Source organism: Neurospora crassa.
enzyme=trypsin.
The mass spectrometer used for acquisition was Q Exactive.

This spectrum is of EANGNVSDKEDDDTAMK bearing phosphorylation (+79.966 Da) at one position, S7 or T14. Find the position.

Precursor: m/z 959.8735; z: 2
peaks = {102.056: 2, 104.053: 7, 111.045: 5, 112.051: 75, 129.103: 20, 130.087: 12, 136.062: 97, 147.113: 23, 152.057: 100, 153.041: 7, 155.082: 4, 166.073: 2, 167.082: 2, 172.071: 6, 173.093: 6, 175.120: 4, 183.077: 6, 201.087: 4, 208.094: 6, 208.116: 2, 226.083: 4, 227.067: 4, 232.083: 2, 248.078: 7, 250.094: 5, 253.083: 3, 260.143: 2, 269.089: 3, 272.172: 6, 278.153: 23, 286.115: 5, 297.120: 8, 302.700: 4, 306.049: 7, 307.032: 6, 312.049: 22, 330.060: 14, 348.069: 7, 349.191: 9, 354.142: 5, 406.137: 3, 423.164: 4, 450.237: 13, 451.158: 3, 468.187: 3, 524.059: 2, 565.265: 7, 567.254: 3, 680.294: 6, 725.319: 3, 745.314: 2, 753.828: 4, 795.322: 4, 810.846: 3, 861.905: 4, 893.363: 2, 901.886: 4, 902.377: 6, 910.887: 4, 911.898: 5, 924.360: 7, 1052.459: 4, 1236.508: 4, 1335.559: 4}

The site is S7, and the peptide is written EANGNVS(ph)DKEDDDTAMK. Ion evidence (y4 at 450.237, y5 at 565.265 and y8 at 924.360) fits S7, not T14.

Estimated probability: 0.99
Peak annotations: {"278.15": "y2", "147.11": "y1", "129.10": "y1-H2O", "450.24": "y4", "130.09": "y1-NH3", "349.19": "y3", "297.12": "b3-H2O", "104.05": "imm. M", "565.27": "y5", "924.36": "y8", "183.08": "b2-H2O", "173.09": "a2", "680.29": "y6", "354.14": "b4-H2O", "286.12": "int NGN", "795.32": "y7", "910.89": "prec-H3PO4^2", "1052.46": "y9", "201.09": "b2", "753.83": "y14-H3PO4^2", "1236.51": "y11-H3PO4", "810.85": "y15-H3PO4^2", "725.32": "y13-H3PO4^2", "567.25": "b6-H2O", "468.19": "b5-H2O", "102.06": "a1", "260.14": "y2-H2O"}